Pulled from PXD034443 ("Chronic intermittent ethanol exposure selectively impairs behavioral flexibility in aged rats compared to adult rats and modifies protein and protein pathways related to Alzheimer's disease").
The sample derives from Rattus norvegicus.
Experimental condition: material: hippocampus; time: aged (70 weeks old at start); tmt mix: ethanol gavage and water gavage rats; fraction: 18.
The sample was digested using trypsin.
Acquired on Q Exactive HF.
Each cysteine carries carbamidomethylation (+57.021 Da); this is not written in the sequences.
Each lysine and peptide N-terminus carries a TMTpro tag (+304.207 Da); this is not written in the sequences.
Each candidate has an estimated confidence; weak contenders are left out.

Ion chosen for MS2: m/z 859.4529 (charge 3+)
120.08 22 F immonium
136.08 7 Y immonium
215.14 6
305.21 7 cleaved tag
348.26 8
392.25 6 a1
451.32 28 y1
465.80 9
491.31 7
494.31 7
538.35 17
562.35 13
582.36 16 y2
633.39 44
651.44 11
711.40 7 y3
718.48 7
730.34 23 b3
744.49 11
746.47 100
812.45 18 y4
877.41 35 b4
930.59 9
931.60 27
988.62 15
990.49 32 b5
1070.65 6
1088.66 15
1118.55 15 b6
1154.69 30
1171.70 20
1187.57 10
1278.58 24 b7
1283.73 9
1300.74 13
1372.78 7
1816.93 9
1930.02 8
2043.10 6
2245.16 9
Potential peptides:
1. DYM[Oxidation]FLQCILFITEMK: 99%
Mods: oxidation on M3 | Formula: C106[13C]14H188N20[15N]4O31S3 | Theoretical neutral mass: 2575.3386 Da | Precursor mass error: -0.7 ppm | Cleavages seen: 9 of 14 | Source protein: Serine/threonine-protein phosphatase 2A activator (Ptpa, A0ABK0L0P6)